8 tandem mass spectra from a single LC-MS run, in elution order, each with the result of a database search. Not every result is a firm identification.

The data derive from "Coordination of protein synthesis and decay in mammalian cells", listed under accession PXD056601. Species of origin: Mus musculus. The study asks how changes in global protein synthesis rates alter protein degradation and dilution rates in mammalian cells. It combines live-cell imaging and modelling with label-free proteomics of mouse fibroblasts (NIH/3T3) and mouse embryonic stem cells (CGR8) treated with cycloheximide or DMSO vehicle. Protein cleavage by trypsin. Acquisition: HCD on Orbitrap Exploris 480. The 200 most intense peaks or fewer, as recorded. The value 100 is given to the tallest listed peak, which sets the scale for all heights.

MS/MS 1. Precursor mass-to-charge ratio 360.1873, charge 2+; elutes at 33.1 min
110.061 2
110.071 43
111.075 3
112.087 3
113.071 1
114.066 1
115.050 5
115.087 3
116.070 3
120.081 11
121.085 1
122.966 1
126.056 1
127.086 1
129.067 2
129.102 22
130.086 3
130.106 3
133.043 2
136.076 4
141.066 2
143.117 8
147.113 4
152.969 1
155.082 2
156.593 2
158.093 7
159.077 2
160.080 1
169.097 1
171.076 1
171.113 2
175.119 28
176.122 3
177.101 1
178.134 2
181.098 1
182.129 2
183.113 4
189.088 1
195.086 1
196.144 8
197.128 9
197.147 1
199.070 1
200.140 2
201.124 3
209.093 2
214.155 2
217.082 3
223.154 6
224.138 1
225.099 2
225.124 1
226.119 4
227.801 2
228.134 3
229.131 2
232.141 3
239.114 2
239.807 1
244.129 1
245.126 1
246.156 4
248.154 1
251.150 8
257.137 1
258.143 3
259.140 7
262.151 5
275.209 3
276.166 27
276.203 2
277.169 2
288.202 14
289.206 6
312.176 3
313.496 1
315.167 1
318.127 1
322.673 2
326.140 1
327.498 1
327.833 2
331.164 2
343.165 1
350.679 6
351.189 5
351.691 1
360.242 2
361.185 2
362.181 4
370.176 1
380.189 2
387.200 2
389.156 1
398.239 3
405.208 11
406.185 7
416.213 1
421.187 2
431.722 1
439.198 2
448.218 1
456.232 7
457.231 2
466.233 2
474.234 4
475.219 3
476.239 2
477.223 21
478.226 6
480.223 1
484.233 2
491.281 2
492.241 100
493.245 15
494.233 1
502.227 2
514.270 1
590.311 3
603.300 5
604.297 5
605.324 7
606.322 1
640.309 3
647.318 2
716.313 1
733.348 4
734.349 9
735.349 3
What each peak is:
- y(1) +R, 175.119
- y(2) +T, 276.166
- y(3) +E, 405.208
- y(4) +S, 492.241
- y(5) +I, 605.324
- b(2) +GG, 115.050
- b(3) +I, 228.134
- b(4) +S, 315.167
- y(1)-NH3, 158.093
- y(2)-NH3, 259.140
- y(3)-H2O, 387.200
- y(4)-H2O, 474.234
- y(4)-NH3, 475.219
- y(6)-H2O^2, 322.673
- a(3), 200.140
- internal GIS, 258.143
- internal SET, 318.127
- R-NH3 immonium, 112.087
- y(1) isotope, 176.122
- y(2) isotope, 277.169
- y(4) isotope, 493.245
- y(5) isotope, 606.322
Interpretation: GGISETR
Posterior probability: 0.65
Other contenders: none of these - 0.35

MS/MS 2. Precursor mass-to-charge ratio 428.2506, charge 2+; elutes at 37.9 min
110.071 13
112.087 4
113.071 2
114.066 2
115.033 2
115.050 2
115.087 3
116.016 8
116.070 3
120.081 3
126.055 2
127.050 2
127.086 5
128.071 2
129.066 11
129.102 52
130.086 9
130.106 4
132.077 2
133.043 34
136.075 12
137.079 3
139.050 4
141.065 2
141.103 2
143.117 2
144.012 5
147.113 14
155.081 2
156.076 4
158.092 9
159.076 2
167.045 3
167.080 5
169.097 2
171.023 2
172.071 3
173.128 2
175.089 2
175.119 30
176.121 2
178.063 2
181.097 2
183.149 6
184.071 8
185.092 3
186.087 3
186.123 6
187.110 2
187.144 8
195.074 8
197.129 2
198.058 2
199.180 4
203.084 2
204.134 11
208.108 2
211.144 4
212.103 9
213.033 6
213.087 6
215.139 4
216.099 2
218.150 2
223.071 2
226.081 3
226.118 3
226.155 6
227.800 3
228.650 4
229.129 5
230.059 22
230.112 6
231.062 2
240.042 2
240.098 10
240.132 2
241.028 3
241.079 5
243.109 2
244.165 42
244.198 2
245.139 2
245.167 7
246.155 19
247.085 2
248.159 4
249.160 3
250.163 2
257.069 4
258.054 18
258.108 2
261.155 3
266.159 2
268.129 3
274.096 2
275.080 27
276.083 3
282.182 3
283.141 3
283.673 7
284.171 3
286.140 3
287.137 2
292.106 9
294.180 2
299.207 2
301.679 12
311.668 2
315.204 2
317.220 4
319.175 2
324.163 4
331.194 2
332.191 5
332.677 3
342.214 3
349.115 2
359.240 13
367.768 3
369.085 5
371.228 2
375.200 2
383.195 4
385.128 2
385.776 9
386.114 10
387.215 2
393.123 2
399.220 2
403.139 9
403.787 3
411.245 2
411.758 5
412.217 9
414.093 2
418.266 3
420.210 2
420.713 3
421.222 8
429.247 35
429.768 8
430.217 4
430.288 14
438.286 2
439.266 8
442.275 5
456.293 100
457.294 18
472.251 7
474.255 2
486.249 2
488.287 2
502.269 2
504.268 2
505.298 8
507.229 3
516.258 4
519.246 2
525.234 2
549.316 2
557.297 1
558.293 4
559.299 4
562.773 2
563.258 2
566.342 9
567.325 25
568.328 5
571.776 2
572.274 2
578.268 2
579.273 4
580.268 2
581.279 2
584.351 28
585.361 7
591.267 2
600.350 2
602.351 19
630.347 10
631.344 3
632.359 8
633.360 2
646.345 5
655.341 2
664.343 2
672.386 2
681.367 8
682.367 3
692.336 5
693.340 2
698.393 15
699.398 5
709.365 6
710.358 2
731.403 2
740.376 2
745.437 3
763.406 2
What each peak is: no assignments
Interpretation: unassigned

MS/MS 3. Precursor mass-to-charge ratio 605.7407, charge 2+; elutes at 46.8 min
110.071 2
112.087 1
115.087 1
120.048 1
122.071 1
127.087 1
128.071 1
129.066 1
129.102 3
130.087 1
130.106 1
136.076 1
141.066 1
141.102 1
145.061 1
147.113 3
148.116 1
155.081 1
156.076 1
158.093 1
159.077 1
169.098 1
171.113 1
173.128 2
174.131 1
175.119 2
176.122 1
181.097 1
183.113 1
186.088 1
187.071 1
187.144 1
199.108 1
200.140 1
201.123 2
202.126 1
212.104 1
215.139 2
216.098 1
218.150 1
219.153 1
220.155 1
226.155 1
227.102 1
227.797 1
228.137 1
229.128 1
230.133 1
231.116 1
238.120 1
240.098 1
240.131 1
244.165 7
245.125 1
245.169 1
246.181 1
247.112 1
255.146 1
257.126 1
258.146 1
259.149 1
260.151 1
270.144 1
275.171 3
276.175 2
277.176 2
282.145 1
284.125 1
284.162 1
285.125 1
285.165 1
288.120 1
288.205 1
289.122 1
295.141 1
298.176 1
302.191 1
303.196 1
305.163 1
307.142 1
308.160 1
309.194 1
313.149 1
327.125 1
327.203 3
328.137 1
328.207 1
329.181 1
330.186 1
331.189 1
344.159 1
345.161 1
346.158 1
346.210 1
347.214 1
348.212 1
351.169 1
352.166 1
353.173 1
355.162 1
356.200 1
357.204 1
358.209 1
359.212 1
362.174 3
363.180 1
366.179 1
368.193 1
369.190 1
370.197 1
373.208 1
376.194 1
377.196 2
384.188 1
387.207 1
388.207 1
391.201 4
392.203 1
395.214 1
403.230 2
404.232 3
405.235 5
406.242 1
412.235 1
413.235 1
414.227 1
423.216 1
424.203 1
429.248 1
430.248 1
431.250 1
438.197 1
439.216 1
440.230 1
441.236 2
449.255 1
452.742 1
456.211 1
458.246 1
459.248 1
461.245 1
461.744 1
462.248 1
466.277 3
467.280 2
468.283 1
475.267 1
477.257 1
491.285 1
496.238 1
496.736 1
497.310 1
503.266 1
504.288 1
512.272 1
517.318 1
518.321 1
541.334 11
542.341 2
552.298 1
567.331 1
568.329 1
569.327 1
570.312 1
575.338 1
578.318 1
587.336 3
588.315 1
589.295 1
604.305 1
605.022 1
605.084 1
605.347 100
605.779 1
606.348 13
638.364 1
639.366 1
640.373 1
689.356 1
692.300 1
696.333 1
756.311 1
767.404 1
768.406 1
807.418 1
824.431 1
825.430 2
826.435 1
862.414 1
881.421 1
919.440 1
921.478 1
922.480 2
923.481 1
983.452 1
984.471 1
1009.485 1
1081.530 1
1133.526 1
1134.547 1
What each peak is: no assignments
Interpretation: unknown

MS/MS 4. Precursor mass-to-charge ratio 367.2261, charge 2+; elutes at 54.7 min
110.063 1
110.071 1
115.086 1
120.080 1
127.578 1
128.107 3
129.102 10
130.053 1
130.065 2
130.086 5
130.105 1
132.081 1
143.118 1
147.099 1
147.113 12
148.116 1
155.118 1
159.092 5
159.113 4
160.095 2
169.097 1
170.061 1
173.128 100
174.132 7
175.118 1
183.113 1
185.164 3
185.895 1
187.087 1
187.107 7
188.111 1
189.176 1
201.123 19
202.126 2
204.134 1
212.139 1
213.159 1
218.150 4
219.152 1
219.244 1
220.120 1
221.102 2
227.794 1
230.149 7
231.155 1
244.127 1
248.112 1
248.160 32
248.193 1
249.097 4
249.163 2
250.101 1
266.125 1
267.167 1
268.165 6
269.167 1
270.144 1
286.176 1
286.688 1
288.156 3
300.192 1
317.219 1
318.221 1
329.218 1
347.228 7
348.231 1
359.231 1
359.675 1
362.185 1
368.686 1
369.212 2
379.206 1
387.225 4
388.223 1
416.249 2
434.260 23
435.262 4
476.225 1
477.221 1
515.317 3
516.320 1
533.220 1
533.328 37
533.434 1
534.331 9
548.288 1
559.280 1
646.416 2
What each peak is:
- y(1) +K, 147.113
- y(2) +T, 248.160
- y(3) +V, 347.228
- y(4) +S, 434.260
- y(5) +V, 533.328
- y(5)^2, 267.167
- y(6) +L, 646.416
- b(2) +SL, 201.123
- b(3) +V, 300.192
- b(4) +S, 387.225
- y(1)-H2O, 129.102
- y(1)-NH3, 130.086
- y(2)-H2O, 230.149
- y(3)-H2O, 329.218
- y(4)-H2O, 416.249
- y(5)-H2O, 515.317
- b(2)-H2O, 183.113
- b(4)-H2O, 369.212
- a(2), 173.128
- a(4), 359.231
- internal VS-CO, 159.113
- internal VS-H2O, 169.097
- internal LV-CO, 185.164
- internal VS, 187.107
- internal LV, 213.159
- internal VSV-H2O, 268.165
- internal SVT-H2O, 270.144
- internal VSV, 286.176
- internal SVT, 288.156
- y(1) isotope, 148.116
- a(2) isotope, 174.132
- internal VS isotope, 188.111
- b(2) isotope, 202.126
- y(2)-H2O isotope, 231.155
- y(2) isotope, 249.163
- internal VSV-H2O isotope, 269.167
- y(3) isotope, 348.231
- y(4) isotope, 435.262
- y(5)-H2O isotope, 516.320
- y(5) isotope, 534.331
Interpretation: SLVSVTK
Posterior probability: 0.95
Other contenders: none in contention

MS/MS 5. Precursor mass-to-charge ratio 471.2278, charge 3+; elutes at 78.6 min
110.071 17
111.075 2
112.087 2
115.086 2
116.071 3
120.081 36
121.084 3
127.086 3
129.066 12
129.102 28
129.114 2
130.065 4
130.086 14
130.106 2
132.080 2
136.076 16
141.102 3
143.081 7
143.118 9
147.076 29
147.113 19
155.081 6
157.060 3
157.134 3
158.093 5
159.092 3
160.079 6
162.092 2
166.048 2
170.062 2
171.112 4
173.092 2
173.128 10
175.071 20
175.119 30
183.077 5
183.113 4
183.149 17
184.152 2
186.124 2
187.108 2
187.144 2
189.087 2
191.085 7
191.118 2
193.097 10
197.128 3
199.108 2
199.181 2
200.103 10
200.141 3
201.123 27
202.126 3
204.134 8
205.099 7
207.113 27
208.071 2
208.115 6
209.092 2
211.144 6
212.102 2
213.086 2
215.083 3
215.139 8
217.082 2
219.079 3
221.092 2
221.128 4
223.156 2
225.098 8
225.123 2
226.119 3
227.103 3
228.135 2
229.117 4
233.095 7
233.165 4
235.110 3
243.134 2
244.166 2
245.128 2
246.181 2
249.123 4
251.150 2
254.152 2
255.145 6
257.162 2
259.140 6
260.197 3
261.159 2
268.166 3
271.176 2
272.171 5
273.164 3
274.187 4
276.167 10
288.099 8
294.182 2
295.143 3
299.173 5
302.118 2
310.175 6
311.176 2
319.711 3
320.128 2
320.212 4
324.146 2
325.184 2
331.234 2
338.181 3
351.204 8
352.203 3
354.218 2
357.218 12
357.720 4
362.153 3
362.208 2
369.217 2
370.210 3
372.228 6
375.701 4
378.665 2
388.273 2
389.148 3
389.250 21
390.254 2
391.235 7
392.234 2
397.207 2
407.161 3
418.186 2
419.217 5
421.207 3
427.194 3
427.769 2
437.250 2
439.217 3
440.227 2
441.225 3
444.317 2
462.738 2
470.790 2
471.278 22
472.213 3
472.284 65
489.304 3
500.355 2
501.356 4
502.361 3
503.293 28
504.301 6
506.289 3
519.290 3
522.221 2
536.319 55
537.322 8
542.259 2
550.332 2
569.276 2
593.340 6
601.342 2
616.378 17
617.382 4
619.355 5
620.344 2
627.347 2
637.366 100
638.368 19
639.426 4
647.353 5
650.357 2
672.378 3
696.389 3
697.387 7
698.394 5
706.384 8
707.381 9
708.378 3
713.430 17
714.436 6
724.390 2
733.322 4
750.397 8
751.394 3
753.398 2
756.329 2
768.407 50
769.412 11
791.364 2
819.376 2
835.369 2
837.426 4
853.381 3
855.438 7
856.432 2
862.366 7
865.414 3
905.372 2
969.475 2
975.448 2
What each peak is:
- y(1) +K, 147.113
- y(2) +L, 260.197
- y(3)^2 +F, 204.134
- y(4)^2 +N, 261.159
- y(5)^2 +Q, 325.184
- y(6) +G, 706.384
- y(7) +M, 837.426
- y(7)^2, 419.217
- y(1)-H2O, 129.102
- y(1)-NH3, 130.086
- y(4)-H2O, 503.293
- b(2)-H2O, 183.077
- b(4)-H2O, 397.207
- a(2), 173.092
- F immonium, 120.081
- F immonium isotope, 121.084
- y(4)-H2O isotope, 504.301
Interpretation: EALTC(cam)MGQNFLK
Posterior probability: 0.55
Other contenders: none of these - 0.45
Looks chimeric with: SSMTFLTR [z=2] - b(2) 175.071, y(1) 175.119, y(2) 276.167, y(3) 389.250, b(4) 407.161, y(4) 536.319, y(5) 637.366, y(6) 768.407, y(7) 855.438

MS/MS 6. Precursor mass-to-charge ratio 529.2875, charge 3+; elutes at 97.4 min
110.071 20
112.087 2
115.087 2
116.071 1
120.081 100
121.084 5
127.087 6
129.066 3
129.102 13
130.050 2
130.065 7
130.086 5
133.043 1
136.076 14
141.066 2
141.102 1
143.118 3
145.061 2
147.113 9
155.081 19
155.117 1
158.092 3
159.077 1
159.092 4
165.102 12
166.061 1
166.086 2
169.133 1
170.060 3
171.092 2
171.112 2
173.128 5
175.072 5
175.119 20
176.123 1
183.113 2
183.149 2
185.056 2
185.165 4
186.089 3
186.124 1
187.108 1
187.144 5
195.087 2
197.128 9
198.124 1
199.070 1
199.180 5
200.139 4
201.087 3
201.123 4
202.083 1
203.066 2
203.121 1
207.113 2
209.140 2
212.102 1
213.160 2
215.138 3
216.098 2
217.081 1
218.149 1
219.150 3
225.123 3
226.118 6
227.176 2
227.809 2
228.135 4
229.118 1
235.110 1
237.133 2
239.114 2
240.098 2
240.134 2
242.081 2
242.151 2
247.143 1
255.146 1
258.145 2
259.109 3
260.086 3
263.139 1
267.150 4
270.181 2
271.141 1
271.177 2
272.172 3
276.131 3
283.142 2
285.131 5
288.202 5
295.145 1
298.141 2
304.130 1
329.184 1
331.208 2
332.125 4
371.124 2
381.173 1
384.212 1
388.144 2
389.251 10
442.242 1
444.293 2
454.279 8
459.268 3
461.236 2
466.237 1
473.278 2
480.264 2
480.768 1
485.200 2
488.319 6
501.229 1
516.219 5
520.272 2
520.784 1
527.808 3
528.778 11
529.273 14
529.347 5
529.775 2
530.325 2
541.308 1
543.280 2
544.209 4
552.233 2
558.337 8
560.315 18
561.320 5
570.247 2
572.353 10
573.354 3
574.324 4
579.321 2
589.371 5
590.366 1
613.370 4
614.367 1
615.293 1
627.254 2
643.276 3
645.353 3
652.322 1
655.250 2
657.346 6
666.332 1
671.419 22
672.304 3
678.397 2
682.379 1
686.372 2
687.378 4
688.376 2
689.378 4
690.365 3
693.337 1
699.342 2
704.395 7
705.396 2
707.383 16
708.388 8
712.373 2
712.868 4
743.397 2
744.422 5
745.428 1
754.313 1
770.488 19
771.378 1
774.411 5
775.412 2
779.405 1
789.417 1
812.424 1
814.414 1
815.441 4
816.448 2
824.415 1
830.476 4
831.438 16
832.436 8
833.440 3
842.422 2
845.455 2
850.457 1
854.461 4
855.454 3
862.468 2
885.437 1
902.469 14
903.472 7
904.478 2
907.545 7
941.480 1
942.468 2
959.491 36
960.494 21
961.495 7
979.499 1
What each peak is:
- y(1) +K, 147.113
- y(2) +A, 218.149
- y(4) +NE, 461.236
- y(5) +I, 574.324
- y(7) +GI, 744.422
- b(2) +KE, 258.145
- b(5) +GLD, 543.280
- b(7) +EV, 771.378
- b(8) +A, 842.422
- y(1)-H2O, 129.102
- y(1)-NH3, 130.086
- y(2)-H2O, 200.139
- y(2)-NH3, 201.123
- y(3)-H2O, 329.184
- b(2)-H2O, 240.134
- b(3)-NH3, 298.141
- b(5)-H2O^2, 263.139
- b(8)-H2O, 824.415
- a(7), 743.397
- y(7) isotope, 745.428
Interpretation: KEGLDEVAGIINEAK
Posterior probability: 0.50
Other contenders: none of these - 0.50
Looks chimeric with: FQSGDFHVINGVLR [z=3] - y(1) 175.119, y(2) 288.202, y(4) 444.293, y(5) 558.337, y(6) 671.419, y(7) 770.488, y(8) 907.545

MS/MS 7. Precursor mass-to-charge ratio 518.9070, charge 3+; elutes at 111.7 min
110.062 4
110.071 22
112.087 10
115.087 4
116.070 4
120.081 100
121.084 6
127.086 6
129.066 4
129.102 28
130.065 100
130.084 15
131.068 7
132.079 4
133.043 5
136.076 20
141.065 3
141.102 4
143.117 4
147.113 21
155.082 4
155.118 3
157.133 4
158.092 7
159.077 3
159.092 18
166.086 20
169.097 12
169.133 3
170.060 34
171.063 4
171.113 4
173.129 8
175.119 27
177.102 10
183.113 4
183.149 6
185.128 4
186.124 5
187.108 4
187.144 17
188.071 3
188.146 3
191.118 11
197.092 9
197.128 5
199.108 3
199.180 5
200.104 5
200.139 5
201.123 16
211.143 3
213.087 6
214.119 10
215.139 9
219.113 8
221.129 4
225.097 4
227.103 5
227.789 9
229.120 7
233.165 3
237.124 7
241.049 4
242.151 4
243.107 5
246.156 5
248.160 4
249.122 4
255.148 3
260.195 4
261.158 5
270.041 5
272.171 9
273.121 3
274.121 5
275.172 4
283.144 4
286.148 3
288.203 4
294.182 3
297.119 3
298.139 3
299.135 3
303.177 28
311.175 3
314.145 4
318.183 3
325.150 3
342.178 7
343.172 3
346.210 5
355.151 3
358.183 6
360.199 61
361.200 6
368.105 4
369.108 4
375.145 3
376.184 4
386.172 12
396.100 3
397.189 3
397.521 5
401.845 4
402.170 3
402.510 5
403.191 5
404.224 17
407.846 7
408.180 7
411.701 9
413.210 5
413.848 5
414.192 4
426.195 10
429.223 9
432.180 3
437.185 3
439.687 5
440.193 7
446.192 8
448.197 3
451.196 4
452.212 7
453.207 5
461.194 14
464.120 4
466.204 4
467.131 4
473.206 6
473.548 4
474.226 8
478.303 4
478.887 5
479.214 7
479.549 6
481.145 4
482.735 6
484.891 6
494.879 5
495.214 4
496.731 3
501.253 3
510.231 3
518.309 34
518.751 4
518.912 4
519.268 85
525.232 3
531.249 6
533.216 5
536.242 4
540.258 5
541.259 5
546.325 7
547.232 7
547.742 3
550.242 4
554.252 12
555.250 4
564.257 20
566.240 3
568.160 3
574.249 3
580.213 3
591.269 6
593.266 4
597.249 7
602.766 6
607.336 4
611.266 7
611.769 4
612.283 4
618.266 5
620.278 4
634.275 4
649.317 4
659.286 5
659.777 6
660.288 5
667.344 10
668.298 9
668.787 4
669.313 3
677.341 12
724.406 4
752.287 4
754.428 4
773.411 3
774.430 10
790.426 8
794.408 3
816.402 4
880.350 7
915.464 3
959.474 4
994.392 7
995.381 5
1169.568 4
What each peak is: no assignments
Interpretation: none found

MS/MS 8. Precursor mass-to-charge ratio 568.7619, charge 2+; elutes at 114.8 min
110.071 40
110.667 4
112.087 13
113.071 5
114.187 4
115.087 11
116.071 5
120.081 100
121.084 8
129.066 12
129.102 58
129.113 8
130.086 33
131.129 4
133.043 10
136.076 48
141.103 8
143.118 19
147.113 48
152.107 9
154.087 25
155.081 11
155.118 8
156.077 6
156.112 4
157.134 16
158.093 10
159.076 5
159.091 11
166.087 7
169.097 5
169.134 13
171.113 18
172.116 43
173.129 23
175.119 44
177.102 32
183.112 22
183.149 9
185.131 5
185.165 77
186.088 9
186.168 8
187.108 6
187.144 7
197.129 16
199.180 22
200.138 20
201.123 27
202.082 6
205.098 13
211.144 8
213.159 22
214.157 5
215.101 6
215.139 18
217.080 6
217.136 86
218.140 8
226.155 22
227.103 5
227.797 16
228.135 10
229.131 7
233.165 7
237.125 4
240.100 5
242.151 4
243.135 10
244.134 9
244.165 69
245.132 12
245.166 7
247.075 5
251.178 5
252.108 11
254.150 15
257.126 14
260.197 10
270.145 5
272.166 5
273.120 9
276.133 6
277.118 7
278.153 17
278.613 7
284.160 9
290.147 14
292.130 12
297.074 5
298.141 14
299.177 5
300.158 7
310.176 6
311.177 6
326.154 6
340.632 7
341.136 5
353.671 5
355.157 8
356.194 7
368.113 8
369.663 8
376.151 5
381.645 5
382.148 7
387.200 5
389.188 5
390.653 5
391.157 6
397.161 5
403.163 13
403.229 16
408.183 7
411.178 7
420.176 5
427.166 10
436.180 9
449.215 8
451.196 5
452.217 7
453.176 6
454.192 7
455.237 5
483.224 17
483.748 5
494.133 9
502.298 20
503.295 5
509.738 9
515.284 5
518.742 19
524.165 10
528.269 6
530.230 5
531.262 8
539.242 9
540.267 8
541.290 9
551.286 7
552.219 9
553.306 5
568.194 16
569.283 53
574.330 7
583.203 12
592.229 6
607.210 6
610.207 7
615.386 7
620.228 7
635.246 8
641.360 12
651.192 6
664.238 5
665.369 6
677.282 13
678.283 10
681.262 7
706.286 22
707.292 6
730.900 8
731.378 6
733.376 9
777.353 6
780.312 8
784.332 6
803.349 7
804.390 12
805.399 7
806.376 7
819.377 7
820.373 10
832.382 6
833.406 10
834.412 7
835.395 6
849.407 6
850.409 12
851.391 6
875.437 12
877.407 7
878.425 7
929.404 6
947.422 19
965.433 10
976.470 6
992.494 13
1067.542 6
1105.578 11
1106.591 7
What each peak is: no assignments
Interpretation: none found